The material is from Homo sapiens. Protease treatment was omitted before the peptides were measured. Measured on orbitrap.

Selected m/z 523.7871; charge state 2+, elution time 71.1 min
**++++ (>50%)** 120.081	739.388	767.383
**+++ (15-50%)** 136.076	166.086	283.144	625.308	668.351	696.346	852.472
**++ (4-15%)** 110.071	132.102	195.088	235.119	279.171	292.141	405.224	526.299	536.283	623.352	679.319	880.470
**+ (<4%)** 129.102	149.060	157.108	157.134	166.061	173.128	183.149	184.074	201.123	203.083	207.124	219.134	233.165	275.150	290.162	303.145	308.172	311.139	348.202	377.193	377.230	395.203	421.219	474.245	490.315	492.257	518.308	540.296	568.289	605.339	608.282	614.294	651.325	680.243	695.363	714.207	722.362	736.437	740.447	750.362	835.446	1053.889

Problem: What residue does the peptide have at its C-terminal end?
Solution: Residue: phenylalanine (F).

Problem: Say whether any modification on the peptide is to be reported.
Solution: No, nothing to report.

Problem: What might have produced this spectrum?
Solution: VAHPSLYLF
Conf.: 98%
Runners-up: none close

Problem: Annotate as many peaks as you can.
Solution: [(110.07, "imm H"), (120.08, "imm F"), (136.08, "imm Y"), (166.09, "y1"), (173.13, "int(SL-28)"), (201.12, "int(SL)"), (207.12, "int(HP-28)"), (235.12, "int(HP)"), (279.17, "y2"), (290.16, "b3-18"), (308.17, "b3"), (377.23, "a4"), (405.22, "b4"), (492.26, "b5"), (605.34, "b6")]
Looks chimeric with: RYTFGAALF, 2+, precursor 523.28. Ions: b3 421.22, b4 568.29, b5 625.31, b6 696.35, b7 767.38, b8 880.47